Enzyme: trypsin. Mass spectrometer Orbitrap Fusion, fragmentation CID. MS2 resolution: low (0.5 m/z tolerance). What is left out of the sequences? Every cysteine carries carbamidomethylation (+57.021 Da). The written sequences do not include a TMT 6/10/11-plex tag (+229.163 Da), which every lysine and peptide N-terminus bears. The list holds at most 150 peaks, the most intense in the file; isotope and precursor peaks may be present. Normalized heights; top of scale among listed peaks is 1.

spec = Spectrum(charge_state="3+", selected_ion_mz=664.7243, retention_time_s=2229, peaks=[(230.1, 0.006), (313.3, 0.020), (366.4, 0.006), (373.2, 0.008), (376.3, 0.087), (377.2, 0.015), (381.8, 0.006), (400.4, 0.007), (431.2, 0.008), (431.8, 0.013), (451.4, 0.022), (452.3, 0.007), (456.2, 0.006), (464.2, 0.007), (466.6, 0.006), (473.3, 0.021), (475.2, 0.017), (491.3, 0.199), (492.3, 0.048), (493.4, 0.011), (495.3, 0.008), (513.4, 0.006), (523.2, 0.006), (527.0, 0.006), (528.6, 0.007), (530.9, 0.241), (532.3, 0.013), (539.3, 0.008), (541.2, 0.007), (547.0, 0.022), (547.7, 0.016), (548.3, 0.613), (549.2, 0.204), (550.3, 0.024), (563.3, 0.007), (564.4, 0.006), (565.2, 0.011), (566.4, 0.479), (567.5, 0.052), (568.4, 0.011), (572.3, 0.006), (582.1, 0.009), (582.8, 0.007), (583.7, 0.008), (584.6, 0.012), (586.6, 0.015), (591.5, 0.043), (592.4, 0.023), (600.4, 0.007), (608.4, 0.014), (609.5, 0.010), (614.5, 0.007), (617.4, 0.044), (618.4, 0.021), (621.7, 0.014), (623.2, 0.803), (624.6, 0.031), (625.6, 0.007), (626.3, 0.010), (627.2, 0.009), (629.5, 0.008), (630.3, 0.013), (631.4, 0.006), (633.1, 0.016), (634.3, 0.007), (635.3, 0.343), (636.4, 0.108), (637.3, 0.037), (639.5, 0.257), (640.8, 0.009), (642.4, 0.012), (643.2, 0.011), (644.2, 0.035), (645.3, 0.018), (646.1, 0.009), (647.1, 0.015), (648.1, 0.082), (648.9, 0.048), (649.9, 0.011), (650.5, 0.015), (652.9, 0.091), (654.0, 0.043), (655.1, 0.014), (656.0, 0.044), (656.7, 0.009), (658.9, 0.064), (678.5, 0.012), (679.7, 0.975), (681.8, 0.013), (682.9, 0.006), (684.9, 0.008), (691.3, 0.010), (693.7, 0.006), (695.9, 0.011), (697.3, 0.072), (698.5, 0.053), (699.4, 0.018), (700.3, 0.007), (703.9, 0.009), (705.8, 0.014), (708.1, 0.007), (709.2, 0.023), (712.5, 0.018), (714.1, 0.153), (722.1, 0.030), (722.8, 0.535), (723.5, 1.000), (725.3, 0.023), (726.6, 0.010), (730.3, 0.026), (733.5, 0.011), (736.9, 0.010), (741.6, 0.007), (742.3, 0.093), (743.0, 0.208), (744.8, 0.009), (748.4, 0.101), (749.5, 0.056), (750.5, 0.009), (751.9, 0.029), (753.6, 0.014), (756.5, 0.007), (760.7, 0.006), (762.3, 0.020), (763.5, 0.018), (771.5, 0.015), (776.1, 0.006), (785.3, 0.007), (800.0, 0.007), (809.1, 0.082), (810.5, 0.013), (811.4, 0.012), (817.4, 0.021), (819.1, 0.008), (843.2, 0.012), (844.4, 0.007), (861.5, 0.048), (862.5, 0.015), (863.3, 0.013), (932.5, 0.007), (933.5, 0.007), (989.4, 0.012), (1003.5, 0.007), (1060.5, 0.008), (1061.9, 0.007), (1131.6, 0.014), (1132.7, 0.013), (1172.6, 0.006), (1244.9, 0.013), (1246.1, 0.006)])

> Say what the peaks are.
y1 +K at 376.3, y2 +D at 491.3, y3 +G at 548.3, y4 +S at 635.3, y5 +L at 748.4, b6 at 762.3, b9++ +VQA at 530.9, b11++ +AI at 623.2, b12++ +L at 679.7, b13++ +S at 722.8, b15++ +GD at 809.1, y2-H2O at 473.3, y4-H2O at 617.4, b13-H2O++ at 714.1, b14-H2O++ at 742.3, y9++ or b10++ at 566.4, y1 isotope at 377.2, y2 isotope at 492.3, y3 isotope at 549.2, y4-H2O isotope at 618.4, y4 isotope at 636.4, y5 isotope at 749.5

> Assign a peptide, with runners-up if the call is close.
VAYGAAVQAAILSGDK
How sure: almost certain, 99%

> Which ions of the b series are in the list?
b6, b9, b11, b12, b13 and b15.

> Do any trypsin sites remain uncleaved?
No.

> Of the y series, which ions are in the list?
y1, y2, y3, y4 and y5.